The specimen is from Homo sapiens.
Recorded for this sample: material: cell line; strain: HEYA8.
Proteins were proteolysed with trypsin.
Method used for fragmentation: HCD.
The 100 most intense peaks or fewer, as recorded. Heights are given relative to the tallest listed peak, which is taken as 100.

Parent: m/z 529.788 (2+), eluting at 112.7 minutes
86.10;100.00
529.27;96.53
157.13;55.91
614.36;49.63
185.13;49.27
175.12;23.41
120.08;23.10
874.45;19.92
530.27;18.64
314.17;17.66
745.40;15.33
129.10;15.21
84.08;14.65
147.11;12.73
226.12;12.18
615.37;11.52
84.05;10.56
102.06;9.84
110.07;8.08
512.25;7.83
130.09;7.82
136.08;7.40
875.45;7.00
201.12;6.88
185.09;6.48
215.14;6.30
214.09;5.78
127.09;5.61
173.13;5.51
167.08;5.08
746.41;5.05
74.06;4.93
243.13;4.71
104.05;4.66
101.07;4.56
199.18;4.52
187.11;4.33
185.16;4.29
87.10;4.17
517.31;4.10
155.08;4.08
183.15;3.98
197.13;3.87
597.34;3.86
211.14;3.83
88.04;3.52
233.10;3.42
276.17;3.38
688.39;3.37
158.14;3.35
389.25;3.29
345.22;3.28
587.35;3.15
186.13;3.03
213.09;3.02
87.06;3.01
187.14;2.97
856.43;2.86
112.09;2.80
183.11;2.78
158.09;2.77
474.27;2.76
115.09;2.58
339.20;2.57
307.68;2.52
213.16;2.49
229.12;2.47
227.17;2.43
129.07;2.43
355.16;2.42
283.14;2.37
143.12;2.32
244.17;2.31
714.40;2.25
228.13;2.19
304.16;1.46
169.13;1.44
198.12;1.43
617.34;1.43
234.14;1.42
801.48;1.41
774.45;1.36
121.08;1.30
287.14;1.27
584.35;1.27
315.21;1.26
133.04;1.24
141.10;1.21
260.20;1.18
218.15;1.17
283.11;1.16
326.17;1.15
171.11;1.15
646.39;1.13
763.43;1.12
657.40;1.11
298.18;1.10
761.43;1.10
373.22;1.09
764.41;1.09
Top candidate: ALEMPQITR
Estimated confidence: 0.99
Mods: none
Intensity explained: 56%
Cleavages seen: 7 of 8
Protein's organism: Homo sapiens
Order taken from the database: A1-L2
Interpreted peaks: 86.10 is Imm-L/I | 157.13 is a2 | 614.36 is y5 | 185.13 is b2 | 175.12 is y1 | 874.45 is y7 | 314.17 is b3 | 745.40 is y6 | 226.12 is int PQ | 615.37 is y5 isotope | 84.05 is Imm-E-H2O | 102.06 is Imm-E | 875.45 is y7 isotope | 215.14 is int IT | 746.41 is y6 isotope | 74.06 is Imm-T | 243.13 is int LE | 104.05 is Imm-M | 101.07 is Imm-Q | 87.10 is Imm-L/I isotope | 517.31 is y4 | 197.13 is int IT-H2O | 597.34 is y5-NH3 | 276.17 is y2 | 158.14 is a2 isotope | 389.25 is y3 | 186.13 is b2 isotope | 187.14 is int IT-CO | 856.43 is y7-H2O | 112.09 is Imm-R-NH3 | 158.09 is y1-NH3 | 339.20 is int PQI | 307.68 is y5++ | 198.12 is int PQ-CO